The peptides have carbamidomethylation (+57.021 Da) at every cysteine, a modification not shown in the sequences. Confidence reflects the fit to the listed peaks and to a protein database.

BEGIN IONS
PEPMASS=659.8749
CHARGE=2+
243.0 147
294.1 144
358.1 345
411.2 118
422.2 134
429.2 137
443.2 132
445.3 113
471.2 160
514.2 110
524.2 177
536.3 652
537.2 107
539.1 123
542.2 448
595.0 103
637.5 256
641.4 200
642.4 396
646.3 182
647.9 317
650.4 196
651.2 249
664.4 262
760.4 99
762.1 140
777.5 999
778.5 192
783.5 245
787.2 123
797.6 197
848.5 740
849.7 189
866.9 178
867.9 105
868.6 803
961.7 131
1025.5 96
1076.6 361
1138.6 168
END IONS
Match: IEDLALQNQIR(+6)
Estimated probability: 99%
Alternative assignments: -
PTMs: a heavy SILAC label on R11 | Molecular formula: C50[13C]6H97N17O19 | Theoretical neutral mass: 1317.7348 Da | Precursor mass error: +0.3 ppm | Matched intensity: 64% | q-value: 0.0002 | Source protein: Arf-GAP with GTPase, ANK repeat and PH domain-containing protein 3 (AGAP3, Q96P47) | Neutral mass: 1317.735 Da | Order taken from the database: I1-E2
Fragment matches: y2 (294.1) | y3 (422.2) | y4 (536.3) | y5 (664.4) | y6 (777.5) | y7 (848.5) | y8 (961.7) | y9 (1076.6) | y9(2+) (539.1) | b2 (243.0) | b3 (358.1) | b4 (471.2) | b5 (542.2) | b7 (783.5) | b9 (1025.5) | b10 (1138.6) | y5-H2O (646.3) | y6-NH3 (760.4) | b5-H2O (524.2) | a4 (443.2) | a5 (514.2) | p-H2O(2+) (651.2) | y4 13C (537.2) | y6 13C (778.5)

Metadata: Sample organism: Homo sapiens. Affinity purification of GFP-tagged H/ACA RNP proteins (NAF1, NHP2, GAR1) from inducible HEK293 cells with SILAC labelling against control cells without the tagged protein. The aim is to map the interactome and the assembly intermediates of box H/ACA RNPs. Sample details: strain: Flp-In T-REx 293; material: cells; time: 3 h induction. Protease used: trypsin. The experiment used LTQ Orbitrap Elite as its mass spectrometer. MS2 resolution: low (0.5 m/z tolerance).